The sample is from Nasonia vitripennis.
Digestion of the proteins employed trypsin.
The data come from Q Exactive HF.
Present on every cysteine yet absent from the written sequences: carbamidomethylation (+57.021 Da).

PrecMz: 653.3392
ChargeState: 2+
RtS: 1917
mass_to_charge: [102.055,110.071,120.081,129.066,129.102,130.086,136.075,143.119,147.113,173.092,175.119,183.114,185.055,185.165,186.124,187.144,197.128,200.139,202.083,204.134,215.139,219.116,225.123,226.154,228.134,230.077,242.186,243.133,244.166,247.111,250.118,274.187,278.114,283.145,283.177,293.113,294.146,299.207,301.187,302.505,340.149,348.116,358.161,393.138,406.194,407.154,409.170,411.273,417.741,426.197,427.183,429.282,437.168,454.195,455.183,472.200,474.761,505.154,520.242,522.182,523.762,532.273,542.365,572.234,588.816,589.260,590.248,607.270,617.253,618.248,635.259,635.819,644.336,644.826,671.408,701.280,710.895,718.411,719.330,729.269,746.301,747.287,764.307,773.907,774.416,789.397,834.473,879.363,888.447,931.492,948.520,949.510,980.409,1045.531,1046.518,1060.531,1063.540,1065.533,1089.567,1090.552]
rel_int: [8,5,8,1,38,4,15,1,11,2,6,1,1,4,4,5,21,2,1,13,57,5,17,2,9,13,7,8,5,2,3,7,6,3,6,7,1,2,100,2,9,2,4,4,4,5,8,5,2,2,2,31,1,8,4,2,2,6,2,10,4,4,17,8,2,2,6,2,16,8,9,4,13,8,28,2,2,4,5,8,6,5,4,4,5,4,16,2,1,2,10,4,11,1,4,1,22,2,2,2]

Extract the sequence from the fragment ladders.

The precursor is at m/z 653.3392, its charge is 2+, and its neutral mass is 1304.664 Da.

y ladder as read from the C-terminus, with water plus a proton (19.018) as the base:
y1 147.113: +128.095 = K
y2 204.134: +57.021 = G
y3 301.187: +97.053 = P
y4 429.282: +128.095 = K
y5 542.365: +113.083 = L/I
y6 671.408: +129.043 = E
y7 834.473: +163.065 = Y
y8 948.520: +114.047 = N
y9 1063.540: +115.020 = D
What is left from the last y ion to MH+: 242.13 = a gap that fits E + L/I, or K + N (order open)

b series from the N-terminal end, starting value H+ (1.007):
b2 243.133: +242.126 = a gap that fits E + L/I, or K + N (order open)
b3 358.161: +115.028 = D
b4 472.200: +114.039 = N
b5 635.259: +163.059 = Y
b6 764.307: +129.048 = E

Sequence with mass gaps: [gap 242.126]DNYELKPGK. L = Leu or Ile.

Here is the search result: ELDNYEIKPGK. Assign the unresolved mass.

EL accounts for the 242.126 gap (calc. 242.127).
The whole peptide comes to 1304.661 Da, against 1304.664 measured.

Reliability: confident
Assigned peaks: 147.113 y1 | 204.134 y2 | 301.187 y3 | 429.282 y4 | 542.365 y5 | 671.408 y6 | 834.473 y7 | 417.741 y7^2 | 948.520 y8 | 474.761 y8^2 | 1063.540 y9 | 532.273 y9^2 | 588.816 y10^2 | 243.133 b2 | 358.161 b3 | 472.200 b4 | 635.259 b5 | 764.307 b6 | 129.102 y1-H2O | 130.086 y1-NH3 | 186.124 y2-H2O | 283.177 y3-H2O | 411.273 y4-H2O | 931.492 y8-NH3 | 1045.531 y9-H2O | 1046.518 y9-NH3 | 523.762 y9-NH3^2 | 225.123 b2-H2O | 340.149 b3-H2O | 454.195 b4-H2O | 455.183 b4-NH3 | 617.253 b5-H2O | 618.248 b5-NH3 | 746.301 b6-H2O | 747.287 b6-NH3 | 102.055 a1 | 215.139 a2 | 607.270 a5 | 644.336 precursor-H2O^2 | 644.826 precursor-NH3^2 | 202.083 int DN-CO | 226.154 int KP | 230.077 int DN | 242.186 int IK | 250.118 int NY-CO | 278.114 int NY | 293.113 int YE | 393.138 int DNY | 406.194 int YEI | 407.154 int NYE | 520.242 int NYEI | 522.182 int DNYE | 136.075 immonium Y